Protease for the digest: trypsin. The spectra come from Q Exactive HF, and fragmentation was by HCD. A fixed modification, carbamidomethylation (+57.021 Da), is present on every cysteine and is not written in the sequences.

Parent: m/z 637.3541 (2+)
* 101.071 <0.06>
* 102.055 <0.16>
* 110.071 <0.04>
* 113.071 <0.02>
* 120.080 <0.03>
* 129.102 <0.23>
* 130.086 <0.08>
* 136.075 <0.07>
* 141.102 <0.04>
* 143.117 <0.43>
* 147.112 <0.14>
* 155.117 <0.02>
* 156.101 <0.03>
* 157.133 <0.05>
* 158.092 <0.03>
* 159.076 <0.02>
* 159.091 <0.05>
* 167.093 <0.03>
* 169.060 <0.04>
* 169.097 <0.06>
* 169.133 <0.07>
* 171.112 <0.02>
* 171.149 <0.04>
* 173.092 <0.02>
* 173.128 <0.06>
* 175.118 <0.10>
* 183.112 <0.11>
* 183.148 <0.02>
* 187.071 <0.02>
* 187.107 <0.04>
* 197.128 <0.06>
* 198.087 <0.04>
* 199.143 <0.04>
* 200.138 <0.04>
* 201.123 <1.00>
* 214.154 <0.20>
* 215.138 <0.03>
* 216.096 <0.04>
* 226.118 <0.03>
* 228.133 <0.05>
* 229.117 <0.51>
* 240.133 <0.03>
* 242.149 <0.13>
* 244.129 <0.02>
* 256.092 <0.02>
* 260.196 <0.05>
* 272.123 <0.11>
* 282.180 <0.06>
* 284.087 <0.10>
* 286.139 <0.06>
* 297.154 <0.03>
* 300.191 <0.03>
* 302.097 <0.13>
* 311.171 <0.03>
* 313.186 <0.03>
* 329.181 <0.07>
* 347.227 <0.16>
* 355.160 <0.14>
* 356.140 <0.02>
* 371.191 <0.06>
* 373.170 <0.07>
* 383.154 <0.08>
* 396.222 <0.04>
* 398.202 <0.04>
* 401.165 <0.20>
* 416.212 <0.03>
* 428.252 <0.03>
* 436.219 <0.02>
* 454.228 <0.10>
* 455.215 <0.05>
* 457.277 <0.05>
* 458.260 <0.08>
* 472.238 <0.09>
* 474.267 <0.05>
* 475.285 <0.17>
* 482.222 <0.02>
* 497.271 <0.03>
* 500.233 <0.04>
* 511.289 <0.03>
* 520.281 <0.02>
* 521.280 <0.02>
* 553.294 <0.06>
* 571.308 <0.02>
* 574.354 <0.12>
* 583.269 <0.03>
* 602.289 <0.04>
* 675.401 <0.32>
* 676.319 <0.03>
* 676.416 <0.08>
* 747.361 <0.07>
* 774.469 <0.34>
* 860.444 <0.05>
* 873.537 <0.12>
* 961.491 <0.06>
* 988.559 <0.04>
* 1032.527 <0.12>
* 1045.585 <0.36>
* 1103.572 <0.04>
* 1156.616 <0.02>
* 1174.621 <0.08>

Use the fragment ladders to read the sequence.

The neutral mass is 1272.694 Da for the 2+ precursor at m/z 637.3541.

Start at 19.018 (water plus a proton) and follow the y series from the C-terminus:
y1 147.112: +128.094 = K
y2 260.196: +113.084 = L/I
y3 347.227: +87.031 = S
y4 475.285: +128.058 = Q
y5 574.354: +99.069 = V
y7 774.469: +200.115 = a gap (could be L/I + S, or T + V, in either order)
y8 873.537: +99.068 = V
y9 988.559: +115.022 = D
y10 1045.585: +57.026 = G
y11 1174.621: +129.036 = E
The whole peptide (MH+) lies 99.08 above the last y ion, matching V

b-ion ladder, read starting at the N-terminus, from a single proton (1.007):
b2 229.117: +228.110 = a gap (could be D + L/I, or E + V, or M + P, in either order)
b3 286.139: +57.022 = G
b4 401.165: +115.026 = D
b5 500.233: +99.068 = V

Combined: VEGDV{200.115}VQSLK. These steps give only the mass of each gap. I and L are not distinguished.

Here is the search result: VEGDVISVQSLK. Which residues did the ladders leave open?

200.115: IS, 200.116 by calculation
The peptide's calculated mass is 1272.693 Da.

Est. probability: 0.99
What each peak is:
| m/z | ion |
|---|---|
| 147.11 | y1 |
| 260.20 | y2 |
| 347.23 | y3 |
| 475.29 | y4 |
| 574.35 | y5 |
| 774.47 | y7 |
| 873.54 | y8 |
| 988.56 | y9 |
| 1045.59 | y10 |
| 1174.62 | y11 |
| 229.12 | b2 |
| 286.14 | b3 |
| 401.17 | b4 |
| 500.23 | b5 |
| 129.10 | y1-H2O |
| 130.09 | y1-NH3 |
| 457.28 | y4-H2O |
| 458.26 | y4-NH3 |
| 1156.62 | y11-H2O |
| 383.15 | b4-H2O |
| 482.22 | b5-H2O |
| 201.12 | a2 |
| 373.17 | a4 |
| 472.24 | a5 |
| 159.08 | int(EG-CO) |
| 169.06 | int(EG-H2O) |
| 169.10 | int(SV-H2O) |
| 187.07 | int(EG) |
| 187.11 | int(SV) |
| 198.09 | int(QS-H2O) |
| 200.14 | int(VQ-CO) |
| 216.10 | int(QS) |
| 228.13 | int(VQ) |
| 272.12 | int(GDV) |
| 282.18 | int(VIS-H2O) |
| 284.09 | int(EGD-H2O) |
| 300.19 | int(VIS) |
| 302.10 | int(EGD) |
| 311.17 | int(QSL-H2O) |
| 329.18 | int(QSL) |
| 428.25 | int(ISVQ) |
| 101.07 | immonium Q |
| 102.06 | immonium E |